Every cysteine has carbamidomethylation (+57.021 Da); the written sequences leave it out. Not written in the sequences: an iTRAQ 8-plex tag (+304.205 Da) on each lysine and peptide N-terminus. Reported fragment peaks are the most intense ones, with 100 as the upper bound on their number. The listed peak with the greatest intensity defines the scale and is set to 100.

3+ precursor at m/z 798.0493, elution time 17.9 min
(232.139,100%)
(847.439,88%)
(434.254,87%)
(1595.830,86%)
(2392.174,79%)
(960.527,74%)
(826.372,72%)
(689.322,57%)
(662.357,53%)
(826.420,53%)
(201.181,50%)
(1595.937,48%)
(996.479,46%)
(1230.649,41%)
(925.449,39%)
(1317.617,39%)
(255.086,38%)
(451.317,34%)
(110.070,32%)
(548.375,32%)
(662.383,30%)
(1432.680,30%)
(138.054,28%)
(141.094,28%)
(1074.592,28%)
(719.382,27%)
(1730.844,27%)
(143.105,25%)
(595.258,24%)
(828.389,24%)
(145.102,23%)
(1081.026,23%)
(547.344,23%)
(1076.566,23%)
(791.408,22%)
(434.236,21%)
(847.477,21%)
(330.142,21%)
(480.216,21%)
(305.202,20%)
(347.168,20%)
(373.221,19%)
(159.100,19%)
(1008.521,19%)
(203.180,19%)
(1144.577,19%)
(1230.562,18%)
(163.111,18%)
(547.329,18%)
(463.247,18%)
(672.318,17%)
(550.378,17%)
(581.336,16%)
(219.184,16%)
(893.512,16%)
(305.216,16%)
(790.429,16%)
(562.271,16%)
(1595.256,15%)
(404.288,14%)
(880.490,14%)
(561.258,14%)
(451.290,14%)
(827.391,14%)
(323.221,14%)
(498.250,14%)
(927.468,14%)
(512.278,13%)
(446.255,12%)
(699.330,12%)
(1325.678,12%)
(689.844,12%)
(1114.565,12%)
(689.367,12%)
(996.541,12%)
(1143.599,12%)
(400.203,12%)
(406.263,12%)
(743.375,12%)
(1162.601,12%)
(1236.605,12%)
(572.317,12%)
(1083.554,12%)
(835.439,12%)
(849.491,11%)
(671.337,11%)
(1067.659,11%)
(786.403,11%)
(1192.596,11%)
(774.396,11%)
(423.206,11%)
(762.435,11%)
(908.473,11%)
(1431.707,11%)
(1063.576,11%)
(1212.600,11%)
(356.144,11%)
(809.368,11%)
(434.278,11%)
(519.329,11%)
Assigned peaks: 232.139: y2 +GR | 347.168: y3 +D | 561.258: y5 +DV | 689.322: y6 +Q | 826.372: y7 +H | 925.449: y8 +V | 996.479: y9 +A | 1230.562: y11 +SF | 1317.617: y12 +S | 434.254: b1 +E | 547.344: b2 +I | 662.357: b3 +N[Deamidated] | 719.382: b4 +G | 790.429: b5 +A | 847.439: b6 +G | 960.527: b7 +I | 1074.592: b8 +N | 330.142: y3-NH3 | 809.368: y7-NH3 | 828.389: y16-NH3 2+ | 1143.599: b9-H2O | 1144.577: b9-NH3 | 1230.649: b10-H2O | 406.263: a1 | 480.216: internal VHQD | 110.070: immonium H
Top hit: EIN[Deamidated]GAGINSSFAVHQDVDGR picked at isotope +1
Est. probability: 45%
Competing matches: EIN[Deamidated]GAGIN[Deamidated]SSFAVHQDVDGR 45%
Deamidation and a 13C precursor both add about 1 Da.
Measured neutral mass: 2391.126 Da (M+1 peak)

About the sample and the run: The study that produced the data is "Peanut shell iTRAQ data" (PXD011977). The sample under study is from Arachis hypogaea. Recorded for this sample: run type: fraction series; material: shell; extract: high-pH reversed-phase peptide fraction; itraq channels: mixed treatment conditions. Cleavage enzyme: trypsin. Instrument used: TripleTOF 5600.